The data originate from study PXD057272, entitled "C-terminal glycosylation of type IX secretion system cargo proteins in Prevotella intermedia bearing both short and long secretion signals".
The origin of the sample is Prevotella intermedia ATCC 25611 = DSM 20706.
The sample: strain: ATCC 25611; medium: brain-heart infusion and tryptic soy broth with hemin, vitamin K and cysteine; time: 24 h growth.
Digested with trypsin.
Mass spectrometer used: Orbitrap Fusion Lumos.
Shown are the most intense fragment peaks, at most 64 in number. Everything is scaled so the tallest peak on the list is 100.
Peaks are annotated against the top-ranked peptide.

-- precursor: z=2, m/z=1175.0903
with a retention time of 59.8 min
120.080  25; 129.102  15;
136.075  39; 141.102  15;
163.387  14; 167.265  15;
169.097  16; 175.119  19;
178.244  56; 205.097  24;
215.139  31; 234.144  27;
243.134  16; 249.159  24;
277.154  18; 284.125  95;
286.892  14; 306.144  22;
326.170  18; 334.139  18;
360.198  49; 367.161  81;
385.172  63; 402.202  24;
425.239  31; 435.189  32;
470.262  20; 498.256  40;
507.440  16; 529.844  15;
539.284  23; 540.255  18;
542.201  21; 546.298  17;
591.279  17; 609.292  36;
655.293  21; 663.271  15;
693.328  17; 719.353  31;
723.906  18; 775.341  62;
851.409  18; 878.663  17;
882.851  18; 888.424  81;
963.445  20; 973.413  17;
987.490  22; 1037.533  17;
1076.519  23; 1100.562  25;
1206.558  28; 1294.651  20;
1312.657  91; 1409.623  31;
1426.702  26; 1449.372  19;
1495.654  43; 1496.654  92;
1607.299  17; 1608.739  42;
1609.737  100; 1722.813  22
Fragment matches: imm(F) at 120.080, y1-H2O at 129.102, imm(Y) at 136.075, y2 at 234.144, a2 at 249.159, b2 at 277.154, internal-TGF at 306.144, internal-PDL at 326.170, internal-GFE at 334.139, b3-H2O at 360.198, internal-PDLV at 425.239, internal-TGFE at 435.189, internal-C[+57.0215]H[+15.9949]LD at 542.201, b6-H2O at 693.328, y6 at 775.341, y7 at 888.424, y8 at 987.490, b9 at 1037.533, y9 at 1100.562, y11-H2O at 1294.651, y11 at 1312.657, y12 at 1426.702
Sequence: YLTGFEVLNPDLVIC[+57.0215]H[+15.9949]LDSK - 35%
Observed mass: 2348.166 Da